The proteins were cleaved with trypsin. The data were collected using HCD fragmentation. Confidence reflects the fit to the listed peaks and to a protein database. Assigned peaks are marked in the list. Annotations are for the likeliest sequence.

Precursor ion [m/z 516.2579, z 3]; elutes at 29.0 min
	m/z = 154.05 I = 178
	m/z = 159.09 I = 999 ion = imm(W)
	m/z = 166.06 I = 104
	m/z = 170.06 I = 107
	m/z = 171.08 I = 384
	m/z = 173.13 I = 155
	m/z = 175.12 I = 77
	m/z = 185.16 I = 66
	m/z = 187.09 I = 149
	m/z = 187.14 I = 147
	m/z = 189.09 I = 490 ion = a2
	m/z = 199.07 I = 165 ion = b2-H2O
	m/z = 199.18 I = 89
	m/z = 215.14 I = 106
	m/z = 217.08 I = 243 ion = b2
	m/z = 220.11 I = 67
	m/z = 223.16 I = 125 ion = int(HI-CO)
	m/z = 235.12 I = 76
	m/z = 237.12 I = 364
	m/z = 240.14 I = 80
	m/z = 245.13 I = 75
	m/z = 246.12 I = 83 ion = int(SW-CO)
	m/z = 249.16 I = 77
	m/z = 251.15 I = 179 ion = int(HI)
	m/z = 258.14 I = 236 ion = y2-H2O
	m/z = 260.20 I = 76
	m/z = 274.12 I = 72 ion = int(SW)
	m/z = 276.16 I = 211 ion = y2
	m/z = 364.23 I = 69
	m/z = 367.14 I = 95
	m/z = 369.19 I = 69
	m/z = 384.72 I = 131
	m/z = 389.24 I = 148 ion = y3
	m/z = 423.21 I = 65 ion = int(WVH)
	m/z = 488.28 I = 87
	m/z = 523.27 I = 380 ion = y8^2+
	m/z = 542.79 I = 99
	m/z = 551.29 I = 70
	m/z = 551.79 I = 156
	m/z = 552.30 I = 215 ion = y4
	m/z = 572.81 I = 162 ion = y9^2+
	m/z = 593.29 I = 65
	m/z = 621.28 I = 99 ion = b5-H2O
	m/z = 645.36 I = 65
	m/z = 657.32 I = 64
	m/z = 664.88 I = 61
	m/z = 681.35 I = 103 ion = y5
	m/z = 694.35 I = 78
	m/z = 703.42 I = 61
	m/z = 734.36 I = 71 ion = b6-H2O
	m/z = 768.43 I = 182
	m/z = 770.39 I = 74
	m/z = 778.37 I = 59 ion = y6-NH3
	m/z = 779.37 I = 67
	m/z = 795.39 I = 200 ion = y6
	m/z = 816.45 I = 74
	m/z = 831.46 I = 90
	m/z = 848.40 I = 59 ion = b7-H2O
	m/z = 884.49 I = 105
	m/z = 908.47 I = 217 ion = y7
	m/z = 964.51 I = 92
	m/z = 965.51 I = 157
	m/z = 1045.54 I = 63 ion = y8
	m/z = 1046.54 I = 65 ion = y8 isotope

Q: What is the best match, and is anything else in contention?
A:
  ESWVHINEYIEK (prob. 0.99)